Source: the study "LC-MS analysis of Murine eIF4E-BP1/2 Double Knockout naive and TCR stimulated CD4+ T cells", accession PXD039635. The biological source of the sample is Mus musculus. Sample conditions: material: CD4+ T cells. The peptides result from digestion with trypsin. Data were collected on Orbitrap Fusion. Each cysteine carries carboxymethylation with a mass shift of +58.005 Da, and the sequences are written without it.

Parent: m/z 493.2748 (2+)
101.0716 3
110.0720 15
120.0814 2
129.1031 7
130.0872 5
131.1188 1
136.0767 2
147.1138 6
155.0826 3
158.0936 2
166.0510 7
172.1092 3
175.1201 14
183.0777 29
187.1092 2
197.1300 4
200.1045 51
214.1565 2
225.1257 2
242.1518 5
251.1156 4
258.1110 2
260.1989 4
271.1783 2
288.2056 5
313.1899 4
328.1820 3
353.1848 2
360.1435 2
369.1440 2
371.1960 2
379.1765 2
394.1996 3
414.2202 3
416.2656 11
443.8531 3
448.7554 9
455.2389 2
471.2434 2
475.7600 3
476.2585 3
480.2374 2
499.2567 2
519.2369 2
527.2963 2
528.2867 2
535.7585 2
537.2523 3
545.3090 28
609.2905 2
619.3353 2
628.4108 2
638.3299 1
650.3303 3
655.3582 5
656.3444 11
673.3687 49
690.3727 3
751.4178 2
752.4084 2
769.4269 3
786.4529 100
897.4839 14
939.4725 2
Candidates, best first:
1. AQLQEQLR [high, 99%]
Modified residues: none
Precursor mass error: -0.2 ppm
Intensity explained: 76%
Backbone bonds with an ion: 6 of 7
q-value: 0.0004
Protein: Nuclear mitotic apparatus protein 1 (Numa1, E9Q7G0)
Protein positions: 692-699
Organism: Mus musculus
Measured neutral mass: 984.535 Da
Residues the ladder does not order: A1-Q2
Fragment assignments: 786.4529 y6, 200.1045 b2, 673.3687 y5, 183.0777 b2-NH3, 545.3090 y4, 175.1201 y1, 897.4839 y7-NH3, 416.2656 y3, 656.3444 y5-NH3, 448.7554 y7-H2O++, 242.1518 int QL, 655.3582 y5-H2O, 288.2056 y2, 313.1899 b3, 769.4269 y6-NH3, 172.1092 a2, 328.1820 y5-H2O++, 101.0716 imm Q, 258.1110 int QE, 353.1848 int LQE-H2O, 158.0936 y1-NH3, 527.2963 y4-H2O, 499.2567 int QLQE, 214.1565 int QL-CO, 371.1960 int LQE, 271.1783 y2-NH3, 528.2867 y4-NH3